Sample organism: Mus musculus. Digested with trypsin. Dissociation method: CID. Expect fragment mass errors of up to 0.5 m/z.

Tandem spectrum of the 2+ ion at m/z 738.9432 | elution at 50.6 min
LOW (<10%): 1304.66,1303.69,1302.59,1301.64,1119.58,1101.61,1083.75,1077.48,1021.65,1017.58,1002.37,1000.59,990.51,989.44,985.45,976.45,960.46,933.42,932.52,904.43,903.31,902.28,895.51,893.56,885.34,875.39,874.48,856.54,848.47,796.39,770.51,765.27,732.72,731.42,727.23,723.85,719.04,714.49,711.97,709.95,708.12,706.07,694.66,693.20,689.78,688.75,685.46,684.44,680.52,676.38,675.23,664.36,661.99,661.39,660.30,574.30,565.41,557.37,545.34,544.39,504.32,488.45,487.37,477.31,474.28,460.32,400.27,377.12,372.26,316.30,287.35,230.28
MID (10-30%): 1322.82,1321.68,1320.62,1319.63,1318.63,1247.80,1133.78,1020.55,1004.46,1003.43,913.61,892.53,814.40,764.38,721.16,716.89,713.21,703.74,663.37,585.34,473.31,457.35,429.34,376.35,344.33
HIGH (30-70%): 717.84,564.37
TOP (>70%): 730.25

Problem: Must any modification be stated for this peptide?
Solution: Yes. Modification list: a TMT 6/10/11-plex tag on the N-terminus and a TMT 6/10/11-plex tag on K9.

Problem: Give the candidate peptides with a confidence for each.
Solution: (+229.16)-NIQQTVSTK(+229.16)
Probability correct: 0.99

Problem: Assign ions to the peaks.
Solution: parent-H2O 2+ 730.25, y3 564.37, y7 1020.55, b1 344.33, b6 913.61, b2 457.35, b4 713.21, y5 764.38, y6 892.53, b3 585.34, y8 1133.78, b5 814.40, y4 663.37, y1 376.35, a2 429.34, y2 477.31, b7 1000.59, b6-H2O 895.51, b8-H2O 1083.75, b8 1101.61, a1 316.30, a4 685.46, a3 557.37, y7 13C 1021.65, y6-H2O 874.48, y4 13C 664.36, y5 13C 765.27, y6 13C 893.56, y3 13C 565.41

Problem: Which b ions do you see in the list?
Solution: b1, b2, b3, b4, b5, b6, b7 and b8.

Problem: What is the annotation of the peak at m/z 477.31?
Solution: Ion y2 is the peak at m/z 477.31: the last 2 residues (TK), charge 1+.

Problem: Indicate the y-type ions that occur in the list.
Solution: y1, y2, y3, y4, y5, y6, y7 and y8.